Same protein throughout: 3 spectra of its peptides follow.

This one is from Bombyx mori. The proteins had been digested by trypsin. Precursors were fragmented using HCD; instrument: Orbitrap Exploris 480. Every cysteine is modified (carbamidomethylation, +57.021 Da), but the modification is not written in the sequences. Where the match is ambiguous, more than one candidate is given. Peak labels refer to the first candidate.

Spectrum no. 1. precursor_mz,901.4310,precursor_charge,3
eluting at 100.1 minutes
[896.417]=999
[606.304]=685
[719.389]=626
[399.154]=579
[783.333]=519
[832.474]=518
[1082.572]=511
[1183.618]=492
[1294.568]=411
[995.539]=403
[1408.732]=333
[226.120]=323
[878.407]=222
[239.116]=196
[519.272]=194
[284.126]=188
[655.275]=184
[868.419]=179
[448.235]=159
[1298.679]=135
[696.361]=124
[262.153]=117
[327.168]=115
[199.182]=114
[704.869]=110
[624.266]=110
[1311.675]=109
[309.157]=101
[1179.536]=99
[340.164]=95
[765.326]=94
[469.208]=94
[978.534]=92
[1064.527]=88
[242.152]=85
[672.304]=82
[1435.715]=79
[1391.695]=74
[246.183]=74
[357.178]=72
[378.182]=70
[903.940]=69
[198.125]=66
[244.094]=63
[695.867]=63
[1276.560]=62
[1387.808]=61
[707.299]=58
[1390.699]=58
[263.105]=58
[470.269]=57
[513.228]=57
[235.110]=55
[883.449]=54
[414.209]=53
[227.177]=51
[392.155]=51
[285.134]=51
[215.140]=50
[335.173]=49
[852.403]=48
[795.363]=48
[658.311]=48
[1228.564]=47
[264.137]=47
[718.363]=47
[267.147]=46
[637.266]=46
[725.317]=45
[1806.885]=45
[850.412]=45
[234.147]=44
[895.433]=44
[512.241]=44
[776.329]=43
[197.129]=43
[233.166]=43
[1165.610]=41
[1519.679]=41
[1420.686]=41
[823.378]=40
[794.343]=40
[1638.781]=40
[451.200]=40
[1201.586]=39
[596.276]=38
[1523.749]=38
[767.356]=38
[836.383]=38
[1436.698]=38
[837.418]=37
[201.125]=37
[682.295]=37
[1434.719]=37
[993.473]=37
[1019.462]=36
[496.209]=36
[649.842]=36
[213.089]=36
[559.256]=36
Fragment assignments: 262.153 y2 +SR | 448.235 y3 +W | 519.272 y4 +A | 606.304 y5 +S | 719.389 y6 +I | 832.474 y7 +L | 995.539 y8 +Y | 1082.572 y9 +S | 1183.618 y10 +T | 1311.675 y11 +Q | 1408.732 y12 +P | 704.869 y12++ | 1523.749 y13 +D | 1638.781 y14 +D | 1806.885 y16 +PA | 903.940 y16++ | 239.116 b2 +TH | 340.164 b3 +T | 469.208 b4 +E | 235.110 b4++ | 655.275 b6 +GE | 783.333 b7 +Q | 896.417 b8 +L | 993.473 b9 +P | 1179.536 b11 +AD | 1294.568 b12 +D | 1519.679 b14 +PQ | 1165.610 y10-H2O | 1391.695 y12-NH3 | 695.867 y12-H2O++ | 696.361 y12-NH3++ | 451.200 b4-H2O | 637.266 b6-H2O | 765.326 b7-H2O | 878.407 b8-H2O | 1276.560 b12-H2O | 868.419 a8 | 895.433 precursor-H2O+++ | 198.125 internal-PQ-CO | 199.182 internal-LI-CO | 201.125 internal-IS | 213.089 internal-DP | 226.120 internal-PQ | 227.177 internal-LI | 242.152 internal-QL | 284.126 internal-PAD | 309.157 internal-PQT-H2O | 327.168 internal-PQT | 399.154 internal-PADD | 496.209 internal-PADDP | 624.266 internal-PADDPQ
Plausible peptides:
  THTEGEQLPADDPQTSYLISAWSR, probability 99%

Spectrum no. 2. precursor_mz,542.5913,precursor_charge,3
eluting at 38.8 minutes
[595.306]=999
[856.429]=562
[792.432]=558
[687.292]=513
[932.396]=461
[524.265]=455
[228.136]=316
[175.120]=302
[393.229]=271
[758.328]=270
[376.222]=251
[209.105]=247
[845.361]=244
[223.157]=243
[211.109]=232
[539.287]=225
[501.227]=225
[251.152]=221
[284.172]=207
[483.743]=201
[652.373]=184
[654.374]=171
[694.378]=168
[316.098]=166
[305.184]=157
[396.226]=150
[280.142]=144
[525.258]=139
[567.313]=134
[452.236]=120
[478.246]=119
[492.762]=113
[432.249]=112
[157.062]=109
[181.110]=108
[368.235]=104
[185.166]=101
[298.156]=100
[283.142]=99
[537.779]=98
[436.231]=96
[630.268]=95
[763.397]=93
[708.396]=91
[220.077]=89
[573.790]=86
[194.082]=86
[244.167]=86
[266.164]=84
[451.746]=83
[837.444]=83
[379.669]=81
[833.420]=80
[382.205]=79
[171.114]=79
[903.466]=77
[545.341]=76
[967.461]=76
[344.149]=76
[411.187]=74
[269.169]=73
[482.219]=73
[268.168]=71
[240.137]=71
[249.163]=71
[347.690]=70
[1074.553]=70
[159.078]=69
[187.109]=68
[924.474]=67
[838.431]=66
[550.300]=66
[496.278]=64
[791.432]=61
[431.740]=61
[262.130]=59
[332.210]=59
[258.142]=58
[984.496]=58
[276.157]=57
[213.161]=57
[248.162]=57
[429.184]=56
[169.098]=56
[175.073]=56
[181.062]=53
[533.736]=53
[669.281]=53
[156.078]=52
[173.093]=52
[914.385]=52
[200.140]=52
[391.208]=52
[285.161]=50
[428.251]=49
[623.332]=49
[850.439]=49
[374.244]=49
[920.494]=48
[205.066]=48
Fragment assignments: 284.172 y2 +HK | 501.227 y4 +GC | 630.268 y5 +E | 687.292 y6 +G | 344.149 y6++ | 758.328 y7 +A | 379.669 y7++ | 845.361 y8 +S | 932.396 y9 +S | 209.105 b2 +HA | 280.142 b3 +A | 393.229 b4 +L | 524.265 b5 +M | 595.306 b6 +A | 298.156 b6++ | 694.378 b7 +V | 347.690 b7++ | 391.208 b8++ +S | 266.164 y2-H2O | 669.281 y6-H2O | 914.385 y9-H2O | 262.130 b3-H2O | 763.397 b8-H2O | 382.205 b8-H2O++ | 181.110 a2 | 567.313 a6
Plausible peptides:
  HAALMAVSSAGEGCHK, probability 99%

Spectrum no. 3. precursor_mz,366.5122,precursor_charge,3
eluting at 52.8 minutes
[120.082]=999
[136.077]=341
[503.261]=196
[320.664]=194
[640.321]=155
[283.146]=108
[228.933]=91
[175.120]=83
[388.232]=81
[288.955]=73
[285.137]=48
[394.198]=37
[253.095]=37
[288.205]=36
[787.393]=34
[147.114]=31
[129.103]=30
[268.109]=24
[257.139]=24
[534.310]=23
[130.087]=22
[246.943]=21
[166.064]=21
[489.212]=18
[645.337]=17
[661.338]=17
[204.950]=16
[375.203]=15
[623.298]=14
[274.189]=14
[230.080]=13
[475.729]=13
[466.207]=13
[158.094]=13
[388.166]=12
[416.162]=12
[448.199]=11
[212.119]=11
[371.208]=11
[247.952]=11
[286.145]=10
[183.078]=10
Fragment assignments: 175.120 y1 +R | 274.189 y2 +V | 388.232 y3 +N | 503.261 y4 +D | 640.321 y5 +H | 320.664 y5++ | 787.393 y6 +F | 394.198 y6++ | 475.729 y7++ +Y | 158.094 y1-NH3 | 371.208 y3-NH3 | 623.298 y5-NH3 | 283.146 a2 | 230.080 internal-DN | 253.095 internal-HD | 285.137 internal-FH | 448.199 internal-YFH | 466.207 internal-HDNV | 120.082 Imm-F | 136.077 Imm-Y
Plausible peptides:
  FYFHDNVR, probability 99%

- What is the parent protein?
  TOG domain-containing protein (A0A8R2M1S6).

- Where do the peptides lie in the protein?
  HAALMAVSSAGEGCHK (375-390), THTEGEQLPADDPQTSYLISAWSR (586-609), FYFHDNVR (712-719).

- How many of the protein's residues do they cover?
  They account for 48 of the protein's 1094 residues (4%).